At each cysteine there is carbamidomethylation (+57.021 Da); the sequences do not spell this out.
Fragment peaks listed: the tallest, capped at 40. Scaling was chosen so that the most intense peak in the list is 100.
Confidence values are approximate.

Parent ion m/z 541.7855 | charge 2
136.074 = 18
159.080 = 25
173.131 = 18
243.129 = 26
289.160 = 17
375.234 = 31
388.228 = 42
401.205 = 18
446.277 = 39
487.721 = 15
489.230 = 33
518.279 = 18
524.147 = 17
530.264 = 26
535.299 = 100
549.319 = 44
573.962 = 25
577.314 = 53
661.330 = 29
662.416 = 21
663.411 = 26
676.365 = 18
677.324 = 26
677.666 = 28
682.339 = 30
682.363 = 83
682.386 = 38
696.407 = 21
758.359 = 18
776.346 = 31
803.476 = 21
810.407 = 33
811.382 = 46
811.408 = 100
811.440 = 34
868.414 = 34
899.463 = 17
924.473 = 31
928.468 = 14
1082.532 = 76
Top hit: ASIEFFVNR, confident
Theoretical neutral mass: 1081.5556 Da | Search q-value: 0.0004 | Taxon: Fasciola hepatica | Order not shown by the fragments: A1-I3, N8-R9
Fragment matches: 289.160 [y2], 388.228 [y3], 401.205 [b4], 518.279 [y4-NH3], 530.264 [b5-H2O], 535.299 [y4], 677.324 [b6-H2O], 682.363 [y5], 811.408 [y6]

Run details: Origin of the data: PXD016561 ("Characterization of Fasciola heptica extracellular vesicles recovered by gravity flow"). The sample was obtained from Fasciola hepatica. Sample conditions: material: extracellular vesicles from excretory-secretory products; time: adult stage, 5 h culture; extract: gravity flow dialysis isolation. Protein digestion was performed with trypsin.